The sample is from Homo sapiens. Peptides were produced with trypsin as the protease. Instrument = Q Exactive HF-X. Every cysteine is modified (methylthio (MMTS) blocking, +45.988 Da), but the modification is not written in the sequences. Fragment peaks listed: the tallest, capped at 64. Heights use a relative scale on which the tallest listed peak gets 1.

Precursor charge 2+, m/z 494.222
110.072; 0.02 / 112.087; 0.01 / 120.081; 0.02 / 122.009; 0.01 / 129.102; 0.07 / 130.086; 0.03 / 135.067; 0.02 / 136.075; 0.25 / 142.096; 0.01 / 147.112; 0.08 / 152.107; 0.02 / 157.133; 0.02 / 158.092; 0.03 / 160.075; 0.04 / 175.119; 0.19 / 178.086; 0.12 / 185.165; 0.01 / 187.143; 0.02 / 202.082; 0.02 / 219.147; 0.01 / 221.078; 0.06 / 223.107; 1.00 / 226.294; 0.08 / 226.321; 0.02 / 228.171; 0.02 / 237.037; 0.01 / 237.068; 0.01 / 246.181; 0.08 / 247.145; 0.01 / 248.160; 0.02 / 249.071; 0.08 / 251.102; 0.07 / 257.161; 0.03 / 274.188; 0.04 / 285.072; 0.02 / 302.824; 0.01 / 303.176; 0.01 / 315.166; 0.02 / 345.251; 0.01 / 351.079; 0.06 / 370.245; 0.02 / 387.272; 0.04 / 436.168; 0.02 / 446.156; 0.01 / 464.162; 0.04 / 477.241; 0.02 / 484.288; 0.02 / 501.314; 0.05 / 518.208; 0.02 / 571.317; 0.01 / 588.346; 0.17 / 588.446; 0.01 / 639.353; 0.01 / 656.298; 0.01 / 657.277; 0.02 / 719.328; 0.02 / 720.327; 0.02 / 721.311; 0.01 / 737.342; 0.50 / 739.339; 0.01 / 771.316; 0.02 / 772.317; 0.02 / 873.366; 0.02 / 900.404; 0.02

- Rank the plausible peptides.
  SYCSNLVR - 99%

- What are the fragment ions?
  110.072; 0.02 [n/a] / 112.087; 0.01 [immonium R-NH3] / 120.081; 0.02 [n/a] / 122.009; 0.01 [n/a] / 129.102; 0.07 [n/a] / 130.086; 0.03 [n/a] / 135.067; 0.02 [n/a] / 136.075; 0.25 [immonium Y] / 142.096; 0.01 [n/a] / 147.112; 0.08 [n/a] / 152.107; 0.02 [n/a] / 157.133; 0.02 [n/a] / 158.092; 0.03 [y1-NH3] / 160.075; 0.04 [n/a] / 175.119; 0.19 [y1] / 178.086; 0.12 [n/a] / 185.165; 0.01 [n/a] / 187.143; 0.02 [n/a] / 202.082; 0.02 [int(SN)] / 219.147; 0.01 [n/a] / 221.078; 0.06 [n/a] / 223.107; 1.00 [a2] / 226.294; 0.08 [n/a] / 226.321; 0.02 [n/a] / 228.171; 0.02 [n/a] / 237.037; 0.01 [int(CS)] / 237.068; 0.01 [n/a] / 246.181; 0.08 [n/a] / 247.145; 0.01 [n/a] / 248.160; 0.02 [n/a] / 249.071; 0.08 [n/a] / 251.102; 0.07 [b2] / 257.161; 0.03 [y2-NH3] / 274.188; 0.04 [y2] / 285.072; 0.02 [n/a] / 302.824; 0.01 [n/a] / 303.176; 0.01 [n/a] / 315.166; 0.02 [int(SNL)] / 345.251; 0.01 [n/a] / 351.079; 0.06 [int(CSN)] / 370.245; 0.02 [y3-NH3] / 387.272; 0.04 [y3] / 436.168; 0.02 [n/a] / 446.156; 0.01 [n/a] / 464.162; 0.04 [int(CSNL)] / 477.241; 0.02 [n/a] / 484.288; 0.02 [y4-NH3] / 501.314; 0.05 [y4] / 518.208; 0.02 [n/a] / 571.317; 0.01 [y5-NH3] / 588.346; 0.17 [y5] / 588.446; 0.01 [n/a] / 639.353; 0.01 [n/a] / 656.298; 0.01 [n/a] / 657.277; 0.02 [n/a] / 719.328; 0.02 [y6-H2O] / 720.327; 0.02 [n/a] / 721.311; 0.01 [n/a] / 737.342; 0.50 [y6] / 739.339; 0.01 [n/a] / 771.316; 0.02 [n/a] / 772.317; 0.02 [n/a] / 873.366; 0.02 [n/a] / 900.404; 0.02 [y7]

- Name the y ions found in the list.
  y1, y2, y3, y4, y5, y6 and y7.

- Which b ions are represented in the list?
  b2.